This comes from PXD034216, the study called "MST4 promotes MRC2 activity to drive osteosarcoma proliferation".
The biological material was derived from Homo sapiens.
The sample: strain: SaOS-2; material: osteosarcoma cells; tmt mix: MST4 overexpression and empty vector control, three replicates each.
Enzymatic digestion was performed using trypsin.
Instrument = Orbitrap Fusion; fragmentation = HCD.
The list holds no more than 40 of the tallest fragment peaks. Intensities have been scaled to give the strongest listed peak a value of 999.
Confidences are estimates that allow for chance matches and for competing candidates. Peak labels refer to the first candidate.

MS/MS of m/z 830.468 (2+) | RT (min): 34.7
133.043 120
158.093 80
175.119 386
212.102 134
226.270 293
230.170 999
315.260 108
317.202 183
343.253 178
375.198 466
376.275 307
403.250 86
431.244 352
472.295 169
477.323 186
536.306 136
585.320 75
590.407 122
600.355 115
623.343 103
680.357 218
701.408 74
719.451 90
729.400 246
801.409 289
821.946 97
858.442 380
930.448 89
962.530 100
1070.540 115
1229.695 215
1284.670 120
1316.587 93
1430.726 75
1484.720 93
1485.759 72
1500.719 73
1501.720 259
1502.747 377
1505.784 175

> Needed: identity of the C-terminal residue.
K, that is, lysine.

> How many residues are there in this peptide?
Peptide length = 11 residues.

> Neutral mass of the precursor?
1658.921 Da = 2 × (m/z − 1.00728).

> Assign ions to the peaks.
376.275 = y1, 477.323 = y2, 590.407 = y3, 719.451 = y4, 962.530 = y6, 1229.695 = y9, 317.202 = b1, 431.244 = b2, 585.320 = b4, 1070.540 = b8, 1284.670 = b10, 403.250 = a2, 230.170 = whole tag

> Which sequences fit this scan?
(tmt)-SNPGLNEEITK(tmt)
Assignment confidence: confident, 99%